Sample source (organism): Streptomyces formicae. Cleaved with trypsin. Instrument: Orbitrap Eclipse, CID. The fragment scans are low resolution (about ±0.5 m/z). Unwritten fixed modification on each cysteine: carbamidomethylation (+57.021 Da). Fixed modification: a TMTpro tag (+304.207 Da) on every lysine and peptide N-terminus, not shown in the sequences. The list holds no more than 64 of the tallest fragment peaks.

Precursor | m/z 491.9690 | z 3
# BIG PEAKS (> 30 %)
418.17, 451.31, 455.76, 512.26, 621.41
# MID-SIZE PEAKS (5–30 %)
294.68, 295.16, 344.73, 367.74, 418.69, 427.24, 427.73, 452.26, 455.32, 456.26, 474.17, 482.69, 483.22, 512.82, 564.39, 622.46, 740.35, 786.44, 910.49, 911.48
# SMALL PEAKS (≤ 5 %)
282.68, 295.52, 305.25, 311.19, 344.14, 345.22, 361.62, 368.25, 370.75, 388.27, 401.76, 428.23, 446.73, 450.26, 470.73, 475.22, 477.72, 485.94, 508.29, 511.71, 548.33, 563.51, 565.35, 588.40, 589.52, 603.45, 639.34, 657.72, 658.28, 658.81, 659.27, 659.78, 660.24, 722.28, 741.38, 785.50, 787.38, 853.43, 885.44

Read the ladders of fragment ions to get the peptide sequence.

From precursor m/z 491.9690 and charge 3+, the neutral mass comes to 1472.885 Da.

Starting from water plus a proton (19.018), the y series reads from the C-terminus:
y1 451.31: +432.29 = K(+304.21)
y2 564.39: +113.08 = L/I
y3 621.41: +57.02 = G
Difference between MH+ and the last y ion: 852.48 = unidentified residues

b ions, from the N-terminus, starting at a proton (1.007):
b? 639.34: +638.33 = unidentified residues
b? 740.35: +101.01 = T
b? 853.43: +113.08 = L/I
b? 910.49: +57.06 = G
How far from the last b ion to MH+ minus water? 545.39 = a gap consistent with K(+304.21) + L/I

Combined: [638.33]TLGLK. These steps give only the mass of each gap. L is written for L/I.

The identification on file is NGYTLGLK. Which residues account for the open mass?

Gap 638.33 -> (+304.21)-NGY (638.335)
The peptide's calculated mass is 1472.885 Da.

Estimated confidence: secure, 99%
Ion assignments:
451.31  y1
455.76  b6^2
512.26  b7^2
418.17  y5^2
621.41  y3
910.49  b6
564.39  y2
427.24  b5^2
452.26  y1 iso1
740.35  b4
622.46  y3 iso1
367.74  y4^2
911.48  b6 iso1
565.35  y2 iso1
639.34  b3
741.38  b4 iso1
603.45  y3-H2O
853.43  b5